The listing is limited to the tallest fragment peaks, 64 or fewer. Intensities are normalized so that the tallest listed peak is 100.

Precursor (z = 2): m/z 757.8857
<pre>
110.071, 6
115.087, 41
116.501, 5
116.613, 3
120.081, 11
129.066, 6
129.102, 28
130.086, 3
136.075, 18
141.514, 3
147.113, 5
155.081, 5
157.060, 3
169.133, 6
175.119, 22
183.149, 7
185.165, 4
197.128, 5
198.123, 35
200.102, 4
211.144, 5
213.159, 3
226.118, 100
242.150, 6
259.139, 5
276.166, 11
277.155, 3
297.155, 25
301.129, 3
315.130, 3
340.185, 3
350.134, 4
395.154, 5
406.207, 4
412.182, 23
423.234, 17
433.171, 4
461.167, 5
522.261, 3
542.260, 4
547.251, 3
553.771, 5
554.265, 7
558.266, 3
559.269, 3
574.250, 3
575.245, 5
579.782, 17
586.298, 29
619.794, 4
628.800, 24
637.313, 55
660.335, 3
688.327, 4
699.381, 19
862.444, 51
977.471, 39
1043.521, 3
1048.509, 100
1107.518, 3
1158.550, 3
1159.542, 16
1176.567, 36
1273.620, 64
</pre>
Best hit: AGIPQADYLYFTR 99%
Molecular formula: C71H103N17O20
Precursor error: +0.2 ppm
Cleavages seen: 11 of 12
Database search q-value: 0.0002
Species: Acetivibrio thermocellus
Precursor neutral mass: 1513.757 Da
Peak labels:
175.119,y_1
276.166,y_2
423.234,y_3
586.298,y_4
699.381,y_5
862.444,y_6
977.471,y_7
1048.509,y_8
1176.567,y_9
1273.620,y_10
637.313,y_10(2+)
129.066,b_2
242.150,b_3
259.139,y_2-17
406.207,y_3-17
1158.550,y_9-18
1159.542,y_9-17
579.782,y_9-18(2+)
628.800,y_10-17(2+)
183.149,internal IP-28
198.123,internal PQ-28
200.102,internal QA
211.144,internal IP
226.118,internal PQ
277.155,internal YL
297.155,internal PQA
315.130,internal QAD
350.134,internal ADY
412.182,internal PQAD
575.245,internal PQADY
688.327,internal PQADYL
120.081,imm. F
136.075,imm. Y

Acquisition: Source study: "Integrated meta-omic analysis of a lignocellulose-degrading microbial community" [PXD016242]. Recorded for this sample: organism: SEM1b microbial consortium (Ruminiclostridium thermocellum, Coprothermobacter proteolyticus, Methanothermobacter thermautotrophicus and others); material: cells from culture; medium: spruce cellulose medium; time: 13 h. Peptides were generated by digestion with trypsin. Mass spectrometer: Q Exactive. Fragmentation method: HCD.